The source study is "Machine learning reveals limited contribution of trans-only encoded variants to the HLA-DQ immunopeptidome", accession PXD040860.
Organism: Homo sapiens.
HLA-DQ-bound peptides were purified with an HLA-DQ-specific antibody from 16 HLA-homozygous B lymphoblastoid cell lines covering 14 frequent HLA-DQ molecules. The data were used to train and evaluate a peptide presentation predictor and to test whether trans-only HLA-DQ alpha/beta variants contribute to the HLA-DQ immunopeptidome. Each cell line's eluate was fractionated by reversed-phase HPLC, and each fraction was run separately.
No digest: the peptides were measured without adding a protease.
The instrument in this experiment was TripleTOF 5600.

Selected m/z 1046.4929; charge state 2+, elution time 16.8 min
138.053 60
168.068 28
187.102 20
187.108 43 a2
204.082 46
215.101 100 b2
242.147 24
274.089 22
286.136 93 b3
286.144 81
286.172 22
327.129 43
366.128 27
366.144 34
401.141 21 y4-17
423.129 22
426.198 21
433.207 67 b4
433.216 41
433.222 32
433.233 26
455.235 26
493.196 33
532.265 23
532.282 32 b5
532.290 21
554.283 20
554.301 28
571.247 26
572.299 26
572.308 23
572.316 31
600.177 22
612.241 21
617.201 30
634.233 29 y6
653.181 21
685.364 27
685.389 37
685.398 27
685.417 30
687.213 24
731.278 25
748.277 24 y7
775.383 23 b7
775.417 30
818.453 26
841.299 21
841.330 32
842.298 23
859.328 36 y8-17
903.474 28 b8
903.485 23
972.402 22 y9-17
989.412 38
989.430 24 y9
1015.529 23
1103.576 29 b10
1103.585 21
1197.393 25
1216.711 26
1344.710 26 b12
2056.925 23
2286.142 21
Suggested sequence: DVAFVKDQTVIQNTDGNNN (prob. 90%)
Mods: none | Formula: C87H138N26O34 | Explained intensity: 30% | Taxon: Bos taurus | Neutral mass: 2090.971 Da | Residues the ladder does not order: D1-V2, K6-D7, T9-V10, I11-Q12, T14-N19